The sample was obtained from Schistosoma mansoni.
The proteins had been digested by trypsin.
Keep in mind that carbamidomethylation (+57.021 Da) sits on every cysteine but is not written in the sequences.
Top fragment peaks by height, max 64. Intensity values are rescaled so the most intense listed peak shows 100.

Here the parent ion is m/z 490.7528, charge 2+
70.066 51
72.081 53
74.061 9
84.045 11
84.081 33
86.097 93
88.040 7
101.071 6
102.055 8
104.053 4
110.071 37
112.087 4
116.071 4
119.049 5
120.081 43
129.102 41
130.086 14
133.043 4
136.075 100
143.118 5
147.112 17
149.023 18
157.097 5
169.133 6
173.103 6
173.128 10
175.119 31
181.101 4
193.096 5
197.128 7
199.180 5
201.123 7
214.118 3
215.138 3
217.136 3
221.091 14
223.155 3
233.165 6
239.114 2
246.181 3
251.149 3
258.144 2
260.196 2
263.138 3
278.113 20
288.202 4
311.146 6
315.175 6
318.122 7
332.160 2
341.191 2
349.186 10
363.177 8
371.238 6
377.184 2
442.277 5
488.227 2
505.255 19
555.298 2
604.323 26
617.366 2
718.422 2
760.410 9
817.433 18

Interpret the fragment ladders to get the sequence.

The uncharged mass of the precursor at m/z 490.7528 (2+) is 979.491 Da.

For the y series, read from the C-terminus and start from water plus a proton (19.018):
y1 175.119: +156.101 = R
y? 505.255: +330.136 = a gap, left open
y? 604.323: +99.068 = V
y? 760.410: +156.087 = a gap that fits R, or G + V (order open)
y? 817.433: +57.023 = G
Step from the final y ion to the whole peptide (MH+): 163.07 = Y

With a proton (1.007) as the starting point, the b ladder from the N-terminus reads:
b2 221.091: +220.084 = a gap that fits G + Y (order open)
b3 278.113: +57.022 = G
b4 377.184: +99.071 = V

These steps get as far as YGGVV(330.136 Da)R, leaving the gaps open.

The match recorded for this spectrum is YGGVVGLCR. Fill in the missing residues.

330.136: GLC[Carbamidomethyl], 330.136 by calculation
The peptide's calculated mass is 979.491 Da.

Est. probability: 0.99
Fragment annotation: 72.081 immonium V | 86.097 immonium L/I | 112.087 immonium R-NH3 | 129.102 GV-CO internal | 133.043 immonium C(cam) | 136.075 immonium Y | 157.097 GV internal | 175.119 y1 | 193.096 a2 | 214.118 GGV internal | 221.091 b2 | 278.113 b3 | 318.122 y2-NH3 | 349.186 a4 | 377.184 b4 | 488.227 y4-NH3 | 505.255 y4 | 604.323 y5 | 760.410 y7 | 817.433 y8